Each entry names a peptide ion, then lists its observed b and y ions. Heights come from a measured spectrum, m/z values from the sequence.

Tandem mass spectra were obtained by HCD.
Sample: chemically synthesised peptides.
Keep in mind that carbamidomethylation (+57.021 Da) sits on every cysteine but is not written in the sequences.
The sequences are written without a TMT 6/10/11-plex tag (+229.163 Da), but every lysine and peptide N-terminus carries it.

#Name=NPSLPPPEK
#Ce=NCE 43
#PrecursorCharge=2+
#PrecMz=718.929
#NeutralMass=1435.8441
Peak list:
344.213 , 100.0 b1; 350.216 , 13.0 y4++; 376.276 , 38.0 y1; 398.742 , 3.0 y5++; 441.266 , 17.0 b2; 505.318 , 9.0 y2
528.298 , 68.0 b3; 602.371 , 54.0 y3; 641.382 , 21.0 b4; 699.424 , 72.0 y4; 738.435 , 1.0 b5; 796.477 , 37.0 y5
909.561 , 1.0 y6

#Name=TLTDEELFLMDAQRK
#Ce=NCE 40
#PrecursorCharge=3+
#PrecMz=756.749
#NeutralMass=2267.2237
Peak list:
331.218 , 46.0 b1; 366.240 , 62.0 y4++; 376.276 , 100.0 y1; 423.753 , 5.0 y5++; 444.302 , 20.0 b2; 545.350 , 15.0 b3
545.816 , 5.0 y7++; 619.350 , 12.0 y8++; 660.377 , 56.0 b4; 675.892 , 11.0 y9++; 731.473 , 31.0 y4; 740.413 , 8.0 y10++
789.419 , 40.0 b5; 804.935 , 11.0 y11++; 846.500 , 14.0 y5; 862.448 , 8.0 y12++; 912.972 , 5.0 y13++; 918.462 , 75.0 b6
969.514 , 8.0 y14++; 977.540 , 20.0 y6; 1031.546 , 36.0 b7; 1090.624 , 20.0 y7; 1178.614 , 12.0 b8; 1237.693 , 14.0 y8
1291.698 , 7.0 b9; 1350.776 , 9.0 y9

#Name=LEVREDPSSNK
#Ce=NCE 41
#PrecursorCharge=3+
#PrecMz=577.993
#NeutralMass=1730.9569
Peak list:
343.254 , 11.0 b1; 364.237 , 13.0 b4++; 376.276 , 13.0 y1; 381.221 , 1.0 y5++; 428.758 , 9.0 b5++; 472.297 , 33.0 b2
486.272 , 100.0 b6++; 490.319 , 10.0 y2; 571.365 , 11.0 b3; 577.351 , 15.0 y3; 630.841 , 6.0 y9++; 664.383 , 14.0 y4
695.362 , 1.0 y10++; 761.435 , 62.0 y5; 856.509 , 1.0 b5; 876.462 , 2.0 y6; 971.536 , 6.0 b6; 1005.505 , 1.0 y7

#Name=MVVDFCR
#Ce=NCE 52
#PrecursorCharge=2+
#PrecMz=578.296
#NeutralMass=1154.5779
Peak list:
175.119 , 84.0 y1; 335.150 , 16.0 y2; 361.211 , 100.0 b1; 460.279 , 61.0 b2; 482.218 , 44.0 y3; 559.348 , 15.0 b3
597.245 , 4.0 y4; 674.374 , 33.0 b4; 696.313 , 2.0 y5; 795.382 , 2.0 y6

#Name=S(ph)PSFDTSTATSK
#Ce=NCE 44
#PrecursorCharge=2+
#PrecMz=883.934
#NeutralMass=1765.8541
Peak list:
376.276 , 97.0 y1; 397.169 , 87.0 b1; 463.308 , 100.0 y2; 564.355 , 67.0 y3; 635.393 , 52.0 y4; 736.440 , 23.0 y5
823.472 , 24.0 y6; 843.349 , 3.0 b5; 924.520 , 22.0 y7; 1039.547 , 9.0 y8; 1186.615 , 5.0 y9; 1273.647 , 5.0 y10
1370.700 , 6.0 y11

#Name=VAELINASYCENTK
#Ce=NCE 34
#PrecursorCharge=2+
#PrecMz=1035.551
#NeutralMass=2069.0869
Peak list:
329.239 , 58.0 b1; 376.276 , 35.0 y1; 400.276 , 36.0 b2; 477.323 , 24.0 y2; 529.318 , 100.0 b3; 591.366 , 30.0 y3
642.402 , 95.0 b4; 720.409 , 18.0 y4; 755.486 , 57.0 b5; 869.529 , 38.0 b6; 880.440 , 26.0 y5; 940.567 , 29.0 b7
1043.503 , 20.0 y6; 1130.535 , 39.0 y7; 1201.572 , 28.0 y8; 1315.615 , 50.0 y9; 1350.693 , 5.0 b10; 1428.699 , 25.0 y10
1541.783 , 13.0 y11; 1741.863 , 10.0 y13

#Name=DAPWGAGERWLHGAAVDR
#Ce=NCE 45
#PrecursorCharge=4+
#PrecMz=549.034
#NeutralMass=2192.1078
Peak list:
175.119 , 47.0 y1; 290.146 , 4.0 y2; 345.197 , 53.0 b1; 363.188 , 5.0 y7++; 389.214 , 3.0 y3; 416.234 , 100.0 b2
437.230 , 1.0 y11+++; 460.251 , 10.0 y4; 513.287 , 10.0 b3; 531.289 , 8.0 y5; 585.299 , 29.0 b9++; 588.310 , 34.0 y6
590.820 , 2.0 y10++; 678.338 , 8.0 b10++; 683.852 , 3.0 y12++; 699.366 , 4.0 b4; 719.371 , 2.0 y13++; 725.369 , 14.0 y7
734.880 , 6.0 b11++; 747.882 , 8.0 y14++; 756.388 , 7.0 b5; 827.425 , 3.0 b6; 838.453 , 6.0 y8; 840.921 , 2.0 y15++
884.446 , 2.0 b7; 1013.489 , 3.0 b8; 1024.532 , 5.0 y9

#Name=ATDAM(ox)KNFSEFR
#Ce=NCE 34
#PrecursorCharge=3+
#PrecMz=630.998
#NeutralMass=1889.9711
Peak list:
175.119 , 30.8 y1; 301.207 , 11.5 b1; 322.187 , 100.0 y2; 402.255 , 3.8 b2; 517.282 , 53.9 b3; 546.810 , 7.7 b6++
578.819 , 7.7 y7++; 588.319 , 7.7 b4; 603.831 , 7.7 b7++; 677.365 , 3.8 b8++; 685.330 , 3.8 y5; 687.856 , 19.2 y9++
720.881 , 3.8 b9++; 785.403 , 26.9 b10++; 858.937 , 7.7 b11++

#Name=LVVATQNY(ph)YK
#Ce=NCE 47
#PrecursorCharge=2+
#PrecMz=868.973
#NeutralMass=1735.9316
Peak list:
343.254 , 100.0 b1; 376.276 , 24.0 y1; 442.323 , 66.0 b2; 539.339 , 13.0 y2; 541.391 , 32.0 b3; 612.428 , 15.0 b4
713.476 , 4.0 b5; 782.369 , 3.0 y3; 841.534 , 2.0 b6; 896.412 , 3.0 y4; 955.577 , 2.0 b7

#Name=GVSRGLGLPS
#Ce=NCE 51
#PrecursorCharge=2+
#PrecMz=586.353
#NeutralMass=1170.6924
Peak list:
203.103 , 100.0 y2; 287.192 , 28.0 b1; 316.187 , 1.0 y3; 343.711 , 6.0 b5++; 386.260 , 45.0 b2; 400.253 , 3.0 b6++
428.764 , 8.0 b7++; 473.292 , 15.0 b3; 629.393 , 2.0 b4; 686.415 , 1.0 b5; 699.415 , 3.0 y7; 799.499 , 1.0 b6
856.520 , 3.0 b7

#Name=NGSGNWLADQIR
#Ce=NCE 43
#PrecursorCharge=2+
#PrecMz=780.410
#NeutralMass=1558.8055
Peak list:
175.119 , 66.0 y1; 288.203 , 11.0 y2; 344.213 , 30.0 b1; 401.235 , 12.0 b2; 416.262 , 100.0 y3; 488.267 , 14.0 b3
531.289 , 9.0 y4; 545.288 , 13.0 b4; 602.326 , 11.0 y5; 659.331 , 77.0 b5; 715.410 , 8.0 y6; 845.410 , 36.0 b6
901.489 , 6.0 y7; 958.494 , 10.0 b7; 1029.531 , 5.0 b8; 1072.553 , 5.0 y9; 1144.558 , 10.0 b9; 1159.585 , 3.0 y10
1216.607 , 8.0 y11; 1272.617 , 2.0 b10

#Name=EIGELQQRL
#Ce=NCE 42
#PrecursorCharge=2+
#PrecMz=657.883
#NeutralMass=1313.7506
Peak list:
132.102 , 2.0 y1; 288.203 , 5.1 y2; 359.213 , 42.8 b1; 416.262 , 4.1 y3; 472.297 , 14.3 b2; 529.318 , 14.3 b3
544.320 , 11.2 y4; 592.335 , 5.1 b8++; 657.404 , 17.3 y5; 658.361 , 100.0 b4; 771.445 , 24.5 b5; 786.447 , 2.0 y6
843.468 , 21.4 y7; 899.504 , 11.2 b6; 956.552 , 16.3 y8